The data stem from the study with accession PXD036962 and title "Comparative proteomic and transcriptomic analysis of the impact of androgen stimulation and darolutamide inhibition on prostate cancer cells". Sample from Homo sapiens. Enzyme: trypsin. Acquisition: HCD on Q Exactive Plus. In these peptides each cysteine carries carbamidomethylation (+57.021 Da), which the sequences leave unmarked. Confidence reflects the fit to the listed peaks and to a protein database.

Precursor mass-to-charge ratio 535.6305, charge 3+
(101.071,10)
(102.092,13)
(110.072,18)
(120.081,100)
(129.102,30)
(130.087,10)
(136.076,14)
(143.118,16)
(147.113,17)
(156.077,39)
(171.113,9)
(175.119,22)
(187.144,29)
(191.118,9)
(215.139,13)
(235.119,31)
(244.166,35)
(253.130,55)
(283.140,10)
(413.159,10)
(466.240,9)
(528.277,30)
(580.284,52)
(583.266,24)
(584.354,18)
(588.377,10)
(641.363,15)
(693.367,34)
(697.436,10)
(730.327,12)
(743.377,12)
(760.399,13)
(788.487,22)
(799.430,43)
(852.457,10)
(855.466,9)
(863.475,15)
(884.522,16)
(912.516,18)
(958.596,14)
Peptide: RIEELTGLLNQYR, 99%
Elemental formula: C70H117N21O22
Monoisotopic mass: 1603.8682 Da
Error: +0.9 ppm
Share of listed intensity explained: 33%
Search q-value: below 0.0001
Species: Homo sapiens
Precursor neutral mass: 1603.870 Da
Residues the ladder does not order: R1-E4, Q11-Y12
Assigned peaks: 101.071 -> imm(Q) | 136.076 -> imm(Y) | 175.119 -> y1 | 191.118 -> b3-H2O^2 | 466.240 -> y3 | 528.277 -> b4 | 580.284 -> y4 | 641.363 -> b5 | 693.367 -> y5 | 799.430 -> b7 | 863.475 -> y7 | 884.522 -> a8 | 912.516 -> b8